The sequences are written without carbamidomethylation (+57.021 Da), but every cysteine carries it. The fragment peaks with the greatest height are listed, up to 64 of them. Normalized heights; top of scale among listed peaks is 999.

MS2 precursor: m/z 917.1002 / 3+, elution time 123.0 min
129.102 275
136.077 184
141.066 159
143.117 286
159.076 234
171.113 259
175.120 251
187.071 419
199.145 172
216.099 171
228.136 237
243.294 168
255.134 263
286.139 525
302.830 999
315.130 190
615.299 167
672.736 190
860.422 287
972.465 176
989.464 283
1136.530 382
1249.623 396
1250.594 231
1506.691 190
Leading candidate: GEVAGIGSEEEDDIVIFEGDRAENAK 60%
Precursor neutral mass: 2748.279 Da
Ion assignments: y8+ (860.42); y9+ (989.46); y10+ (1136.53); y11+ (1249.62); b2+ (187.07); b3+ (286.14); y1-H2O+ (129.10); a2+ (159.08); internal VAG (228.14); internal AEN (315.13)

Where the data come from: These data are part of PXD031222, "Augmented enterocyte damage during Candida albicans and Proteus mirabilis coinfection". Species in the dataset: Candida albicans and Proteus mirabilis HI4320. The enzyme used for digestion was trypsin. Run on Q Exactive HF.